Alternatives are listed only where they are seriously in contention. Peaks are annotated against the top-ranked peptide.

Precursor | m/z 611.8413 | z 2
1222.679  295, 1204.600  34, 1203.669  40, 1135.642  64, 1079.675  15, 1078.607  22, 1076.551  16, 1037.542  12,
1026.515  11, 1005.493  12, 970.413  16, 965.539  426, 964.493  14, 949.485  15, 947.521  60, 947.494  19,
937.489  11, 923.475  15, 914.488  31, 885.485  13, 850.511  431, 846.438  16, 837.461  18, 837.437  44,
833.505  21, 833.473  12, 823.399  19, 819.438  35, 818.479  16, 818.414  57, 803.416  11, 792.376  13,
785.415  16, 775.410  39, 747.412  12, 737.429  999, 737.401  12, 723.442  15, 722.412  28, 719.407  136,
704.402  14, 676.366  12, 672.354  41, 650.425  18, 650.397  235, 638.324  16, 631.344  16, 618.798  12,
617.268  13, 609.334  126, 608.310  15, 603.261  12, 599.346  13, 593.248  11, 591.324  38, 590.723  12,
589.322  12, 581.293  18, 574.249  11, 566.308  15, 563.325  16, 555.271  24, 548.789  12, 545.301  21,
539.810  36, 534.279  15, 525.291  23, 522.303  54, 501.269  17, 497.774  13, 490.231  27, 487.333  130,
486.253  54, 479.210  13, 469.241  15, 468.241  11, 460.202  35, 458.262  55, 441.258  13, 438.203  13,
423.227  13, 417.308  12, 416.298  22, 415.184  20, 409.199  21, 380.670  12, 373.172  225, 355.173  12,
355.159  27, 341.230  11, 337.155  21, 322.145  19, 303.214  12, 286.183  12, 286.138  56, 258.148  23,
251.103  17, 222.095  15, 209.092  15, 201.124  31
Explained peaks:
- y2, 303.214
- y3, 416.298
- y4, 487.333
- y5, 650.397
- y6, 737.429
- y7, 850.511
- y8, 965.539
- y9, 1078.607
- y9^2, 539.810
- y10, 1135.642
- b3, 258.148
- b4, 373.172
- b5, 486.253
- y2-17, 286.183
- y6-18, 719.407
- y7-17, 833.473
- y8-18, 947.521
- b4-18, 355.159
- b5-18, 468.241
- b6-18, 555.271
- a5, 458.262
- precursor, 1222.679
- int IS, 201.124
- int SY, 251.103
- int GLD, 286.138
- int ALR, 341.230
- int DISY, 479.210
Candidates:
1) SGLDISYALRK, probability 0.99
Mods: none; Elemental formula: C54H91N15O17; Matched intensity: 70%; Bonds covered: 9 of 10; From protein: Ketol-acid reductoisomerase (NADP(+)) (ilvC, P58256); Precursor neutral mass: 1221.668 Da

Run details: Species listed for the study: Saccharomyces cerevisiae and Escherichia coli str. K-12 substr. W3110. Sample details: extract: newly synthesised protein eluate (amino acid-blocked streptavidin beads). Peptides were produced with trypsin as the protease. The spectra were recorded on Bruker Daltonics timsTOF series.